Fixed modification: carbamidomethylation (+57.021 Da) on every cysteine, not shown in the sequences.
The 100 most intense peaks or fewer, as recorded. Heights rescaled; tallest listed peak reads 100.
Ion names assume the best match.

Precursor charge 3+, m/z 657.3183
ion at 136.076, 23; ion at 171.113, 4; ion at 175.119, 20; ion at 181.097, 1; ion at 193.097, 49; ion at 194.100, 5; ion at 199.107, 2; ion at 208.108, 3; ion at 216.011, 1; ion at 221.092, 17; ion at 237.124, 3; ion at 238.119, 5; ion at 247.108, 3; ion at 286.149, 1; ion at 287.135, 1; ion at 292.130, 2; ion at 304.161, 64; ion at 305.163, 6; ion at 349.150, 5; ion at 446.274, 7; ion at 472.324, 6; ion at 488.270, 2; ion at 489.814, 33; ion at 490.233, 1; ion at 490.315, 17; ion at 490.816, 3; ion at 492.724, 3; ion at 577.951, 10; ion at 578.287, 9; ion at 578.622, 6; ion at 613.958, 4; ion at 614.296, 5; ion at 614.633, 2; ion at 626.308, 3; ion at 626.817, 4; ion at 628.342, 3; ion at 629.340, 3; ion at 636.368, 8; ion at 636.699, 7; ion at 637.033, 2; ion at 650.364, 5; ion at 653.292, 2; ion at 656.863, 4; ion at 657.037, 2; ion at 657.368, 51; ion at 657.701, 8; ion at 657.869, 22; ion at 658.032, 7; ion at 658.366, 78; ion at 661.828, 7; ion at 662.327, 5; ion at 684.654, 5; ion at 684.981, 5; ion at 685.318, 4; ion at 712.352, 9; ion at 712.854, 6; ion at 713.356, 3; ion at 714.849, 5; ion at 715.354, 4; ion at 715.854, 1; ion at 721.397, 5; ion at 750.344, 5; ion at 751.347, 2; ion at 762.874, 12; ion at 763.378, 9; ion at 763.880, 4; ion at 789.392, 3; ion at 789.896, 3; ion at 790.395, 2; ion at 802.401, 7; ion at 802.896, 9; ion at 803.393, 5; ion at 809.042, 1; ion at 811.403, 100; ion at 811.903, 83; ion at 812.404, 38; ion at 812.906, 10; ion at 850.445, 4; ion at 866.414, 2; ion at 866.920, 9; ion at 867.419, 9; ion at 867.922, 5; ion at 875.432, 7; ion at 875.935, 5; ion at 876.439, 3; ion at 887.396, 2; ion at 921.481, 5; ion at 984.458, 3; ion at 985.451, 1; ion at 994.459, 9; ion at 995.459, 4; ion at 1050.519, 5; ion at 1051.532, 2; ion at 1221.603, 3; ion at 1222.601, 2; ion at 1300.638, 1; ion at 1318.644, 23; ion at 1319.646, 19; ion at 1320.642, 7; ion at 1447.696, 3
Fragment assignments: 175.12: y(1)+, 304.16: y(2)+, 653.29: y(5)+, 750.34: y(6)+, 994.46: y(8)+, 626.31: y(10)++, 661.83: y(11)++, 712.35: y(12)++, 762.87: y(13)++, 811.40: y(14)++, 875.43: y(15)++, 221.09: b(2)+, 349.15: b(3)+, 286.15: y(2)-H2O+, 287.14: y(2)-NH3+, 802.40: y(14)-H2O++, 802.90: y(14)-NH3++, 866.92: y(15)-NH3++, 1300.64: b(12)-NH3+, 193.10: a(2)+, 171.11: int PT-CO, 181.10: int PT-H2O, 199.11: int PT, 292.13: int YQ, 490.23: int YQPT, 628.34: int PTTATR, 136.08: imm Y, 194.10: a(2)+ 13C, 305.16: y(2)+ 13C, 662.33: y(11)++ 13C, 712.85: y(12)++ 13C, 713.36: y(12)++ 13C2, 751.35: y(6)+ 13C, 763.38: y(13)++ 13C, 763.88: y(13)++ 13C2, 803.39: y(14)-NH3++ 13C, 811.90: y(14)++ 13C, 812.40: y(14)++ 13C2, 812.91: y(14)++ 13C3, 867.42: y(15)-NH3++ 13C, 867.92: y(15)-NH3++ 13C2, 875.94: y(15)++ 13C, 876.44: y(15)++ 13C2, 995.46: y(8)+ 13C
Likeliest peptide: GYQPTTATRPFPYADER [99%]
Modified residues: none | Formula: C88H128N24O28 | Calculated mass: 1968.9330 Da | Error: +0.0 ppm | Matched intensity: 57% | Backbone bonds with an ion: 11 of 16 | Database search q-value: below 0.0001 | Order not fixed by the main ion series: G1-Y2, T8-R9, P10-F11, Y13-D15

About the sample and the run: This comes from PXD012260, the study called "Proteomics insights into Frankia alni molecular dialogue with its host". Derived from Frankia alni ACN14a. Recorded for this sample: strain: ACN14a. Digest: trypsin. Spectra were acquired on Q Exactive.